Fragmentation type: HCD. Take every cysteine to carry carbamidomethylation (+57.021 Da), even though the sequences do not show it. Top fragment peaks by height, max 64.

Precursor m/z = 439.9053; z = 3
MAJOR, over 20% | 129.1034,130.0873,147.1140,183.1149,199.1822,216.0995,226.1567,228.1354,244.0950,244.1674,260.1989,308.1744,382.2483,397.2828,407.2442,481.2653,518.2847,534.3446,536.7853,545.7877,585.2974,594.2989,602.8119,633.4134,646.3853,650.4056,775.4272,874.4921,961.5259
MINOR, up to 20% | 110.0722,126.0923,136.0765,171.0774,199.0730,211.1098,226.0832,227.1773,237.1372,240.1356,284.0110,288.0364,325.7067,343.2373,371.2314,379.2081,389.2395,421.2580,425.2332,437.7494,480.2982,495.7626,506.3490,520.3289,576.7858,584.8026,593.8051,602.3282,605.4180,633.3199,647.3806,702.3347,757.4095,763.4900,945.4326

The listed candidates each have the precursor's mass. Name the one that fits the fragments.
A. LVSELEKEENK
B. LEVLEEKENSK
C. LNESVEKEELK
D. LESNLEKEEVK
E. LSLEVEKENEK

C, that is, LNESVEKEELK. Counting the matched b and y ions gives 2 for A, 2 for B, 13 for C, 4 for D and 2 for E.

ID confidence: 99%
Fragment matches: 129.1034 y1-18, 130.0873 y1-17, 147.1140 y1, 211.1098 b2-17, 216.0995 internal NE-28, 226.0832 internal NE-18, 228.1354 b2, 244.0950 internal NE, 260.1989 y2, 371.2314 y3-18, 379.2081 y6-18^2, 389.2395 y3, 437.7494 y7^2, 481.2653 y8^2, 518.2847 y4, 536.7853 y9-18^2, 545.7877 y9^2, 593.8051 y10-18^2, 594.2989 y10-17^2, 602.8119 y10^2, 646.3853 y5, 757.4095 y6-18, 775.4272 y6, 874.4921 y7, 961.5259 y8